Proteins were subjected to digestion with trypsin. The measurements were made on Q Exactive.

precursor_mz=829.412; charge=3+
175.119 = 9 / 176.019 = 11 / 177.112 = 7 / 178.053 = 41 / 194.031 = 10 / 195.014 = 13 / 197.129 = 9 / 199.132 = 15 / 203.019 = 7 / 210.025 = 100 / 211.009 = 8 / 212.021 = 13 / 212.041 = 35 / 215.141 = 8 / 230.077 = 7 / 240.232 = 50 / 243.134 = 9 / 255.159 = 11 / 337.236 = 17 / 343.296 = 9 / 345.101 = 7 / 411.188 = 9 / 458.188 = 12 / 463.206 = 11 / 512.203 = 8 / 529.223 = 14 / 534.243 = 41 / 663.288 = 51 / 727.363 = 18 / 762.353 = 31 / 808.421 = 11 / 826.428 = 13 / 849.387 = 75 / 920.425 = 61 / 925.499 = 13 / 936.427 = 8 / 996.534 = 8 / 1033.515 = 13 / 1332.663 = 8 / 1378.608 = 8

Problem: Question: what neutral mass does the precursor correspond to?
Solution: Mass (neutral) 2485.214 Da, computed as (m/z − 1.00728) × 3.

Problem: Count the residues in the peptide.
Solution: The peptide is 23 residues long.

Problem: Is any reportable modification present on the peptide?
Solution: Yes, the following: carbamidomethylation on C21.

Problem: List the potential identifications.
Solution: EIEGIGQVVALDNDLASVEAC[+57.0215]QR
Confidence: 0.99

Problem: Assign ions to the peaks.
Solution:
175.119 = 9 [y1] / 176.019 = 11 [none] / 177.112 = 7 [none] / 178.053 = 41 [none] / 194.031 = 10 [none] / 195.014 = 13 [none] / 197.129 = 9 [none] / 199.132 = 15 [none] / 203.019 = 7 [none] / 210.025 = 100 [none] / 211.009 = 8 [none] / 212.021 = 13 [none] / 212.041 = 35 [none] / 215.141 = 8 [a2] / 230.077 = 7 [int. DN] / 240.232 = 50 [none] / 243.134 = 9 [b2] / 255.159 = 11 [none] / 337.236 = 17 [none] / 343.296 = 9 [none] / 345.101 = 7 [int. DND] / 411.188 = 9 [b4-H2O] / 458.188 = 12 [int. LDND] / 463.206 = 11 [y3] / 512.203 = 8 [none] / 529.223 = 14 [none] / 534.243 = 41 [y4] / 663.288 = 51 [y5] / 727.363 = 18 [b7] / 762.353 = 31 [y6] / 808.421 = 11 [b8-H2O] / 826.428 = 13 [b8] / 849.387 = 75 [y7] / 920.425 = 61 [y8] / 925.499 = 13 [b9] / 936.427 = 8 [none] / 996.534 = 8 [b10] / 1033.515 = 13 [y9] / 1332.663 = 8 [none] / 1378.608 = 8 [none]

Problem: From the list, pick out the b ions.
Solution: b2, b7, b8, b9 and b10.

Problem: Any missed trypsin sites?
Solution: Zero.

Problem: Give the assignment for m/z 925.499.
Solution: m/z: 925.499 | Ion: b9 | Description: the first 9 residues (EIEGIGQVV), charge 1+

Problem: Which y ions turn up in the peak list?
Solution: y1, y3, y4, y5, y6, y7, y8 and y9.